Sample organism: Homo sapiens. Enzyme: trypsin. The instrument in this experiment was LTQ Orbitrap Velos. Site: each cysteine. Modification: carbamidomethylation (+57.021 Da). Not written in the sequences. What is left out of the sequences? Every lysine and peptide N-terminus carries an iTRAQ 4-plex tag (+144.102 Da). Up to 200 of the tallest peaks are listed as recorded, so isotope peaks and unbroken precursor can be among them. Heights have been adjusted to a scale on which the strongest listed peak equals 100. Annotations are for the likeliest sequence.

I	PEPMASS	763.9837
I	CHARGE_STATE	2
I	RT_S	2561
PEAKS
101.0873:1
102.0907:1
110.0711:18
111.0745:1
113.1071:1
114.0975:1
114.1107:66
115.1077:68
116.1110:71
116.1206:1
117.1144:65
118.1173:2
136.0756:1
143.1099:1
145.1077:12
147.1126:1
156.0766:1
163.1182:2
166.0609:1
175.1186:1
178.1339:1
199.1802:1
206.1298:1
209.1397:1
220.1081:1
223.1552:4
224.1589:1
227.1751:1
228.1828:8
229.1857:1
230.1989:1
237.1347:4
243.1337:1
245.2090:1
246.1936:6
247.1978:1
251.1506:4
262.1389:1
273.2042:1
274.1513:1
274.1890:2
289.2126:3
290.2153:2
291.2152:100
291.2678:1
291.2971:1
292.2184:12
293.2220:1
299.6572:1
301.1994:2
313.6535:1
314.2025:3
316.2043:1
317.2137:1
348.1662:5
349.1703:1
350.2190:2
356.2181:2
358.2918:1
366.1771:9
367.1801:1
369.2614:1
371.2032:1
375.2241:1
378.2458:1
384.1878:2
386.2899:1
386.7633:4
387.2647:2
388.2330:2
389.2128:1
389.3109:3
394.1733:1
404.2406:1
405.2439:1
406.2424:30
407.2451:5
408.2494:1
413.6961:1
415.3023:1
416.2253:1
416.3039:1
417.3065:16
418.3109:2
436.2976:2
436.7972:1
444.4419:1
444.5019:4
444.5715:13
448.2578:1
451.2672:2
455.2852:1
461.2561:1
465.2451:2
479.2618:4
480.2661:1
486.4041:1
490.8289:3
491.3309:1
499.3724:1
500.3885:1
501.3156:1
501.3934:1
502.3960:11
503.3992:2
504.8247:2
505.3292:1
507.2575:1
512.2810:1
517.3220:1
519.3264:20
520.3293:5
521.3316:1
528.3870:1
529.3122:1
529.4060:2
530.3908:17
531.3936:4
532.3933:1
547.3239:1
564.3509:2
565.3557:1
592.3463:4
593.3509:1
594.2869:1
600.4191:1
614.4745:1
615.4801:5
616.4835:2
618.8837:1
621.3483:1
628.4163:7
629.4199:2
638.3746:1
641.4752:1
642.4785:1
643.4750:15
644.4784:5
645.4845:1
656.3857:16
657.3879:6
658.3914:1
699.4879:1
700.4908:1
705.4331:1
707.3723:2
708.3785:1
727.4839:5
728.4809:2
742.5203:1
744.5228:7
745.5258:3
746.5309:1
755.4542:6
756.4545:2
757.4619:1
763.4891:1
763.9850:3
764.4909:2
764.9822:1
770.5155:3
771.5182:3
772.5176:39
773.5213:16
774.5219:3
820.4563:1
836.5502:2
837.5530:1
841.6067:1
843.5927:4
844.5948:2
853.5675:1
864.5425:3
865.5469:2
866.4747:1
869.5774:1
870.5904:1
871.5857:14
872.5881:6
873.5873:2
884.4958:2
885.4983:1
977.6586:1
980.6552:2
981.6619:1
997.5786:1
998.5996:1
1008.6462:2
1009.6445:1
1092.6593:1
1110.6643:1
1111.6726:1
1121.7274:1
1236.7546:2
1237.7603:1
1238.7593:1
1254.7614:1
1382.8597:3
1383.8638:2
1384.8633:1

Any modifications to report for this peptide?
None to report.

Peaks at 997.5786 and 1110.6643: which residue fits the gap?
The two peaks differ by 113.0857; this matches leucine or isoleucine (L/I), residue mass 113.0841.

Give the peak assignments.
m/z 291.2152: y1
m/z 406.2424: y2
m/z 519.3264: y3
m/z 656.3857: y4
m/z 755.4542: y5
m/z 884.4958: y6
m/z 997.5786: y7
m/z 1110.6643: y8
m/z 417.3065: b1
m/z 530.3908: b2
m/z 643.4750: b3
m/z 772.5176: b4
m/z 386.7633: b4^2+
m/z 871.5857: b5
m/z 436.2976: b5^2+
m/z 1008.6462: b6
m/z 504.8247: b6^2+
m/z 1121.7274: b7
m/z 1236.7546: b8
m/z 618.8837: b8^2+
m/z 273.2042: y1-18
m/z 274.1890: y1-17
m/z 388.2330: y2-18
m/z 389.2128: y2-17
m/z 501.3156: y3-18
m/z 638.3746: y4-18
m/z 1092.6593: y8-18
m/z 547.3239: y8-17^2+
m/z 378.2458: b4-17^2+
m/z 853.5675: b5-18
m/z 389.3109: a1
m/z 502.3960: a2
m/z 615.4801: a3
m/z 744.5228: a4
m/z 843.5927: a5
m/z 980.6552: a6
m/z 763.9850: precursor^2+
m/z 199.1802: internal IL-28
m/z 209.1397: internal VH-28
m/z 223.1552: internal HI-28
m/z 227.1751: internal IL
m/z 237.1347: internal VH
m/z 243.1337: internal LE
m/z 251.1506: internal HI
m/z 348.1662: internal EVH-18
m/z 350.2190: internal VHI
m/z 356.2181: internal ILE
m/z 366.1771: internal EVH
m/z 455.2852: internal ILEV
m/z 465.2451: internal VHID
m/z 479.2618: internal LEVH
m/z 110.0711: H immonium
m/z 145.1077: whole tag
m/z 114.1107: reporter ion
m/z 115.1077: reporter ion
m/z 116.1110: reporter ion
m/z 116.1206: reporter ion
m/z 117.1144: reporter ion
m/z 111.0745: H immonium M+1
m/z 118.1173: reporter ion M+1
m/z 224.1589: internal HI-28 M+1
m/z 292.2184: y1 M+1
m/z 293.2220: y1 M+2
m/z 349.1703: internal EVH-18 M+1
m/z 367.1801: internal EVH M+1
m/z 387.2647: b4^2+ M+1
m/z 407.2451: y2 M+1
m/z 408.2494: y2 M+2
m/z 418.3109: b1 M+1
m/z 436.7972: b5^2+ M+1
m/z 480.2661: internal LEVH M+1
m/z 503.3992: a2 M+1
m/z 505.3292: b6^2+ M+1
m/z 520.3293: y3 M+1
m/z 521.3316: y3 M+2
m/z 531.3936: b2 M+1
m/z 532.3933: b2 M+2
m/z 616.4835: a3 M+1
m/z 644.4784: b3 M+1
m/z 645.4845: b3 M+2
m/z 657.3879: y4 M+1
m/z 658.3914: y4 M+2
m/z 745.5258: a4 M+1
m/z 746.5309: a4 M+2
m/z 756.4545: y5 M+1
m/z 757.4619: y5 M+2
m/z 764.4909: precursor^2+ M+1
m/z 773.5213: b4 M+1
m/z 774.5219: b4 M+2
m/z 844.5948: a5 M+1
m/z 872.5881: b5 M+1
m/z 873.5873: b5 M+2
m/z 885.4983: y6 M+1
m/z 981.6619: a6 M+1
m/z 1009.6445: b6 M+1
m/z 1111.6726: y8 M+1
m/z 1237.7603: b8 M+1
m/z 1238.7593: b8 M+2

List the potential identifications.
1. KILEVHIDK (0.99)